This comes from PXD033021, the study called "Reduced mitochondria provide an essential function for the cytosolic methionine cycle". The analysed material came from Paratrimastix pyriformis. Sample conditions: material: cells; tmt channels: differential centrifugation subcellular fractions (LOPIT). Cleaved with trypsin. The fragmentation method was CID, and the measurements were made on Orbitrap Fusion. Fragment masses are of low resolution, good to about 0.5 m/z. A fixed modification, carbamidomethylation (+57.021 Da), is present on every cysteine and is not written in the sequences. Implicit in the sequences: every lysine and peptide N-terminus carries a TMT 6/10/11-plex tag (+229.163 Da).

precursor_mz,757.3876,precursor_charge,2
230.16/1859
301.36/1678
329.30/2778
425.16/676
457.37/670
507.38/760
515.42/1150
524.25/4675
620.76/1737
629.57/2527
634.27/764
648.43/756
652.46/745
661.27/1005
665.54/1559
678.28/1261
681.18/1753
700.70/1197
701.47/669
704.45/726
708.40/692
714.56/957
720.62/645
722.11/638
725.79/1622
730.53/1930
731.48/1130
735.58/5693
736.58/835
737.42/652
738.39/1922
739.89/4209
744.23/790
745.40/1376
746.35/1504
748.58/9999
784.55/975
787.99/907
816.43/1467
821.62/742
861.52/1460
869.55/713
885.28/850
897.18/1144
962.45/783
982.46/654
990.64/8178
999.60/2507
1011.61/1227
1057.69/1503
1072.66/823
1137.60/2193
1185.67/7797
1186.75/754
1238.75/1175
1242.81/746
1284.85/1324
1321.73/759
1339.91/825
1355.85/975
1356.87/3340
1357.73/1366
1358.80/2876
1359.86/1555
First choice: VWNTMEFTTR (firm)
Calculated monoisotopic mass: 1512.7598 Da; Precursor mass error: +0.6 ppm; Intensity explained: 48%; Bonds covered: 9 of 9; Organism: Paratrimastix pyriformis; Measured neutral mass: 1512.761 Da; Stretches of unproven order: none
Fragment assignments: 301.36 is a1, 329.30 is b1, 507.38 is y4-NH3, 515.42 is b2, 524.25 is y4, 629.57 is b3, 730.53 is b4, 731.48 is b4+i, 748.58 is precursor-H2O(2+), 784.55 is y6, 861.52 is b5, 982.46 is y8-NH3, 990.64 is b6, 999.60 is y8, 1137.60 is b7, 1185.67 is y9, 1186.75 is y9+i, 1238.75 is b8, 1321.73 is b9-H2O, 1339.91 is b9